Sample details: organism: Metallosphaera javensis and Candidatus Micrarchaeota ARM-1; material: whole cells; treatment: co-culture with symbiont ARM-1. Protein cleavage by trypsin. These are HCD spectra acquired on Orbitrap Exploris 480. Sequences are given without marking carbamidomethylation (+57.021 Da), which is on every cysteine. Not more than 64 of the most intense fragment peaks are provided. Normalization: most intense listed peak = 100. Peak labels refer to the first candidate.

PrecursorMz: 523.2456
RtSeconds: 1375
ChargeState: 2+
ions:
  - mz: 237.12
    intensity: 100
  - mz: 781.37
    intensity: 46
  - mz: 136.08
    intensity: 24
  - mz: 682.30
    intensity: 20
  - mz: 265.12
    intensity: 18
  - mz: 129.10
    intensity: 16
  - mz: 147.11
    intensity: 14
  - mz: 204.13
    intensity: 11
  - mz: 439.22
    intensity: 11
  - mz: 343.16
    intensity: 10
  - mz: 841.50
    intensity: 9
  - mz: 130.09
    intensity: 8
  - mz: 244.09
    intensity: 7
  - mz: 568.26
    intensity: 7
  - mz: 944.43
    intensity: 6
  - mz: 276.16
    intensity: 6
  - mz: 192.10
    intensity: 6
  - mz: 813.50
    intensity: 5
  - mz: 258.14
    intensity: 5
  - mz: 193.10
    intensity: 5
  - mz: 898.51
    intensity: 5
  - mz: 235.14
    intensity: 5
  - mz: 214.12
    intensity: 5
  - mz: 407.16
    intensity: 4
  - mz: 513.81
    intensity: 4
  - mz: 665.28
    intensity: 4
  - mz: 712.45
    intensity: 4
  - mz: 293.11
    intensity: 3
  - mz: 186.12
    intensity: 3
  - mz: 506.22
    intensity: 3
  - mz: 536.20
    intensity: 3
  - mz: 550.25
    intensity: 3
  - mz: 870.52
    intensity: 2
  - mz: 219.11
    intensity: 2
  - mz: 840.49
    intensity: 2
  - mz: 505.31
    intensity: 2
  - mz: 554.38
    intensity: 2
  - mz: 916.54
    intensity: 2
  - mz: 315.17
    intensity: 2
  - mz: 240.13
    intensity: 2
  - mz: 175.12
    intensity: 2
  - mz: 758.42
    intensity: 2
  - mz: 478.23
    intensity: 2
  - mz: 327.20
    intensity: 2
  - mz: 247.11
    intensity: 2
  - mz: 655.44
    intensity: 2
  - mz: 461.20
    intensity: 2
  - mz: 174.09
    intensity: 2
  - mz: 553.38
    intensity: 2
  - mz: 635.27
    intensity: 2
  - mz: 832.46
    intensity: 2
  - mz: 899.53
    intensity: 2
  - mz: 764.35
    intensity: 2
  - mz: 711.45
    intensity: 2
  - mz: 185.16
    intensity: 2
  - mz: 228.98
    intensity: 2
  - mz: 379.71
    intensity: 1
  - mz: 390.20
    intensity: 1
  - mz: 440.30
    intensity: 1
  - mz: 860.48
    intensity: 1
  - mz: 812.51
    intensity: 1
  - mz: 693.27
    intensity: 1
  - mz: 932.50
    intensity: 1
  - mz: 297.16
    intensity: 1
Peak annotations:
129.10  y1-H2O
130.09  y1-NH3
136.08  Imm-Y
147.11  y1
186.12  VN-CO internal
214.12  VN internal
237.12  a2
244.09  NE internal
247.11  b2-H2O
258.14  y2-H2O
265.12  b2
276.16  y2
293.11  EY internal
343.16  VNE internal
407.16  NEY internal
439.22  y3
461.20  b4-NH3
478.23  b4
506.22  YVNE internal
536.20  NEYE internal
550.25  y4-H2O
568.26  y4
665.28  y5-NH3
682.30  y5
764.35  y6-NH3
781.37  y6
944.43  y7
Best match: TYVNEYEK
Est. probability: 99%
PTMs: none; Precursor mass error: +0.2 ppm; Backbone bonds with an ion: 7 of 7; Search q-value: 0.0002; Residues whose order the peaks leave open: none
Another precursor seems to contribute: RVAILTGEGK [z=2] - y2 204.13, y4 390.20, b4 440.30, b5 553.38, b7 711.45, b8 840.49